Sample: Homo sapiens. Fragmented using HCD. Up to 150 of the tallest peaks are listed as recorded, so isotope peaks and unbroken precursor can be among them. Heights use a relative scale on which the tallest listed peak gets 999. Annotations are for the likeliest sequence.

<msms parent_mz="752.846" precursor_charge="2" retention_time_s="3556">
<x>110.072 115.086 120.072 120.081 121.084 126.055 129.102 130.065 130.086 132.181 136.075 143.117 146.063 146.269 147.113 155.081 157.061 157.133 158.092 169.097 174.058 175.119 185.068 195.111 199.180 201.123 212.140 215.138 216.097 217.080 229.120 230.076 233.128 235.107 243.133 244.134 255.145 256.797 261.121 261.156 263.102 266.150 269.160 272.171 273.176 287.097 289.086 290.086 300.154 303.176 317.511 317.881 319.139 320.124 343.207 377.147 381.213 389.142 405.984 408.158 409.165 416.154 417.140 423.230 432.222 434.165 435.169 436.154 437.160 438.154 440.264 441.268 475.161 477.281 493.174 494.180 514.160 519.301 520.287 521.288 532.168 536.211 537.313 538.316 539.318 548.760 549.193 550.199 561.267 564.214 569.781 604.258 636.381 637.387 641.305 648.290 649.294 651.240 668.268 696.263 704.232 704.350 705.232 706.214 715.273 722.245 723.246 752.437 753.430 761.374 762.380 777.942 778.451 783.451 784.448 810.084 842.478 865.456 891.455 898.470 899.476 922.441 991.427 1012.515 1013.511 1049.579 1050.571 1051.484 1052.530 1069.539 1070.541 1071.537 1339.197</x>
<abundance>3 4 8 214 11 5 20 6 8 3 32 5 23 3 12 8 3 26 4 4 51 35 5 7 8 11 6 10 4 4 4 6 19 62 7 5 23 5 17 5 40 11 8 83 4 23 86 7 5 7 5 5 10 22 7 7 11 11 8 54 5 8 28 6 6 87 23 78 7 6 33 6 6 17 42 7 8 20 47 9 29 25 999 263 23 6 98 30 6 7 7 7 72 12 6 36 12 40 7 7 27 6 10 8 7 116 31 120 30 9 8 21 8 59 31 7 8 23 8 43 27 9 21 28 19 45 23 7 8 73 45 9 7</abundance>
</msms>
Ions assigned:
175.119  y1 +R
272.171  y2 +P
343.207  y3 +A
440.264  y4 +P
537.313  y5 +P
636.381  y6 +V
783.451  y7 +F
898.470  y8 +D
1012.515  y9 +N
1069.539  y10 +G
174.058  b1 +[Acetyl]-M
289.086  b2 +D
436.154  b3 +F
493.174  b4 +G
722.245  b6 +ND
158.092  y1-17
255.145  y2-17
423.230  y4-17
520.287  y5-17
475.161  b4-18
704.232  b6-18
146.063  a1
408.158  a3
169.097  internal PA
195.111  internal PP
230.076  internal ND
235.107  internal DF-28
263.102  internal DF
266.150  internal PPA
287.097  internal GND
319.139  internal FGN
320.124  internal DFG
377.147  internal NDF
434.165  internal DFGN
120.081  imm F
121.084  imm F 13C
273.176  y2 13C
290.086  b2 13C
409.165  a3 13C
435.169  internal DFGN 13C
437.160  b3 13C
441.268  y4 13C
494.180  b4 13C
521.288  y5-17 13C
538.316  y5 13C
539.318  y5 13C2
637.387  y6 13C
705.232  b6-18 13C
723.246  b6 13C
784.448  y7 13C
899.476  y8 13C
1013.511  y9 13C
1070.541  y10 13C
1071.537  y10 13C2
Peptide candidates:
#1 [Acetyl]-MDFGNDFVPPAPR (0.99)
Modifications: acetylation on the N-terminus
Molecular formula: C68H97N17O20S
Species: Homo sapiens
Observed mass: 1503.677 Da